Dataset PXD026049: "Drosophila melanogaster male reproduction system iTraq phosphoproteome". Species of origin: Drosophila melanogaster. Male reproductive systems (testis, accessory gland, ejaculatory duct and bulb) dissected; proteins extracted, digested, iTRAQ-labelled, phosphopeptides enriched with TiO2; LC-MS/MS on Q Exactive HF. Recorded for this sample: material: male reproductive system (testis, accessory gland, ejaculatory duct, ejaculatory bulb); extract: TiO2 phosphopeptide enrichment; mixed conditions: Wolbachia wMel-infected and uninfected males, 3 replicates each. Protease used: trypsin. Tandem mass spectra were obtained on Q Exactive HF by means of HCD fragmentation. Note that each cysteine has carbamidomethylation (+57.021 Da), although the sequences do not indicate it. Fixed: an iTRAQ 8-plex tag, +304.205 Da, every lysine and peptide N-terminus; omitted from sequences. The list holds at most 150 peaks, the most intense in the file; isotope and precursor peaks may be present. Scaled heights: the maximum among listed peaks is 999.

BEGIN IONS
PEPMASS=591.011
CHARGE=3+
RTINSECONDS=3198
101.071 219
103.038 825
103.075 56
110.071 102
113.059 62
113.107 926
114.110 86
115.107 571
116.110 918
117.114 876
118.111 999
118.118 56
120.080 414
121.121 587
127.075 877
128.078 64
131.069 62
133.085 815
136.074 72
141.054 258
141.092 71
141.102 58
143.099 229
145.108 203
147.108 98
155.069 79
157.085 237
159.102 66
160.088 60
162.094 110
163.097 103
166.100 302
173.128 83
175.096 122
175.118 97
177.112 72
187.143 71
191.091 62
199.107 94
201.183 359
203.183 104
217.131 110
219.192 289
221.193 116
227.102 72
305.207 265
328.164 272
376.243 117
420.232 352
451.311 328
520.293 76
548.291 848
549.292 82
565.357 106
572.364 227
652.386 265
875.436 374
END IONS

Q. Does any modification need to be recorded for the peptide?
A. No.

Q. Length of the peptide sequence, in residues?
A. 10 residues.

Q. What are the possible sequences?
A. DQPFTILSNK
P(correct): 0.99

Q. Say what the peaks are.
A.
- 451.31: y1
- 565.36: y2
- 652.39: y3
- 420.23: b1
- 548.29: b2
- 875.44: b5-H2O
- 520.29: a2
- 101.07: Q immonium
- 305.21: whole tag
- 113.11: reporter
- 114.11: reporter
- 115.11: reporter
- 116.11: reporter
- 117.11: reporter
- 118.11: reporter
- 118.12: reporter
- 121.12: reporter
- 549.29: b2 13C